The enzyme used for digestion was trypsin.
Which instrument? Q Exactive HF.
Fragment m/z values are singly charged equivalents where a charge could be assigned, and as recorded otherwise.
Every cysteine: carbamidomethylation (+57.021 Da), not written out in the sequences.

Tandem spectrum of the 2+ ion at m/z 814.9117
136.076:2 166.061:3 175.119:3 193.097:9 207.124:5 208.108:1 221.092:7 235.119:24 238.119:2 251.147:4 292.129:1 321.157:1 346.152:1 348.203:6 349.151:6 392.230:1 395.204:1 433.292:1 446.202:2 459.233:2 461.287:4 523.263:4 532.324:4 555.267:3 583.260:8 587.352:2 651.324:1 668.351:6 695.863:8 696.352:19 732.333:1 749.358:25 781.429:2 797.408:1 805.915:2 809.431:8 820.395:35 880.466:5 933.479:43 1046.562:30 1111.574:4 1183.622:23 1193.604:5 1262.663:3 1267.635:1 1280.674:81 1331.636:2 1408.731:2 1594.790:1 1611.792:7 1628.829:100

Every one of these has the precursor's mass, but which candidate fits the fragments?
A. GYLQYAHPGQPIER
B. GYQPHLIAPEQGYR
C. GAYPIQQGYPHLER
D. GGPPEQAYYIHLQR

Best fit: B
How many b and y ions does each candidate match? 4 for A, 17 for B, 2 for C and 1 for D.

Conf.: 99%
Ions assigned: [(175.12, "y1"), (395.20, "y3"), (523.26, "y4"), (749.36, "y6"), (820.40, "y7"), (933.48, "y8"), (1046.56, "y9"), (1183.62, "y10"), (1280.67, "y11"), (1408.73, "y12"), (221.09, "b2"), (349.15, "b3"), (446.20, "b4"), (583.26, "b5"), (696.35, "b6"), (809.43, "b7"), (880.47, "b8"), (732.33, "y6-NH3"), (1262.66, "y11-H2O"), (695.86, "y12-H2O^2+"), (193.10, "a2"), (321.16, "a3"), (555.27, "a5"), (668.35, "a6"), (805.92, "p-H2O^2+"), (207.12, "int(PH-CO)"), (235.12, "int(PH)"), (292.13, "int(YQ)"), (348.20, "int(PHL)"), (461.29, "int(PHLI)"), (532.32, "int(PHLIA)"), (136.08, "Y immonium")]